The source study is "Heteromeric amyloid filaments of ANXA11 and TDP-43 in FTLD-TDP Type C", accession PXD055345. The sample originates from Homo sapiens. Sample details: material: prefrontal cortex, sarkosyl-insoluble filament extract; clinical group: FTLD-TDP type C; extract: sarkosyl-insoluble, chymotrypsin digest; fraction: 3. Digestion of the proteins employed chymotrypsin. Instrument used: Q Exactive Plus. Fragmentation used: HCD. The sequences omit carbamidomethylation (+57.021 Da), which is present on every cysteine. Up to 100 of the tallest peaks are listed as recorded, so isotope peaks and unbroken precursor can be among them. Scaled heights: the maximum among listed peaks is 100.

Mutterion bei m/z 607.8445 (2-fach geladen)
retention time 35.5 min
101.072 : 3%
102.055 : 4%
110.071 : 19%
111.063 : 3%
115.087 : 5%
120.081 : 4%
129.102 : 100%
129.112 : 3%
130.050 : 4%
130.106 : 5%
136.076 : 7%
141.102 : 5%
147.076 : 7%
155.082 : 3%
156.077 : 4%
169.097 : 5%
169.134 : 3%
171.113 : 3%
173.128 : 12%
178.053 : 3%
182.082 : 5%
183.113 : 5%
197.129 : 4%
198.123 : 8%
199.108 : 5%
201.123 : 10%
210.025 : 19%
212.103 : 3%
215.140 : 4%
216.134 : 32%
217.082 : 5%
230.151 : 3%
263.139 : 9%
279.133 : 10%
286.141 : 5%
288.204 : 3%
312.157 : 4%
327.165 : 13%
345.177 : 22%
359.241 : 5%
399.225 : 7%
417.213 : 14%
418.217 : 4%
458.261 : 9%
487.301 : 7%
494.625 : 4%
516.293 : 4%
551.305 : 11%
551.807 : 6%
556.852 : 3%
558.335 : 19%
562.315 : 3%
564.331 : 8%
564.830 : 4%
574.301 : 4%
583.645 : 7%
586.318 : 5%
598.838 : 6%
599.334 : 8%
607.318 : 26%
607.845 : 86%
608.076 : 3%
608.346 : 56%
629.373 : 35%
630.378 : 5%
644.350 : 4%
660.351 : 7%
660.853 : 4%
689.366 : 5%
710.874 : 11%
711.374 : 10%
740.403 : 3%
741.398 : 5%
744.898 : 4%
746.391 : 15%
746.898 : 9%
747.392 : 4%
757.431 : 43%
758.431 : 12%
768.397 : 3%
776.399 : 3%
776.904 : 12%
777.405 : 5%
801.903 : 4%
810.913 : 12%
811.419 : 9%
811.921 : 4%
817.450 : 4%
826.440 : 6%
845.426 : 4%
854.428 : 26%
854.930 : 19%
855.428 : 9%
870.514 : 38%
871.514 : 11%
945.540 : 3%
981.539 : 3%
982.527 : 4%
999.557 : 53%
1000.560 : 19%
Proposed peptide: SKELQAAQARL
Confidence: 99%
Alternative assignments: n/a
Modifications: none
Bonds covered: 9 of 10
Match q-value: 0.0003
Source protein: Apolipoprotein E (APOE, P02649)
Protein positions: 112-122
Explained peaks: 288.204 [y2], 359.241 [y3], 487.301 [y4], 558.335 [y5], 629.373 [y6], 757.431 [y7], 870.514 [y8], 999.557 [y9], 564.331 [y10²⁺], 216.134 [b2], 345.177 [b3], 458.261 [b4], 586.318 [b5], 740.403 [y7-NH3], 981.539 [y9-H2O], 982.527 [y9-NH3], 198.123 [b2-H2O], 199.108 [b2-NH3], 327.165 [b3-H2O], 598.838 [precursor-H2O²⁺], 599.334 [precursor-NH3²⁺], 607.845 [precursor²⁺], 101.072 [Q immonium], 102.055 [E immonium], 129.112 [R immonium], 564.830 [y10²⁺ 13C], 608.346 [precursor²⁺ 13C], 630.378 [y6 13C], 758.431 [y7 13C], 871.514 [y8 13C], 1000.560 [y9 13C]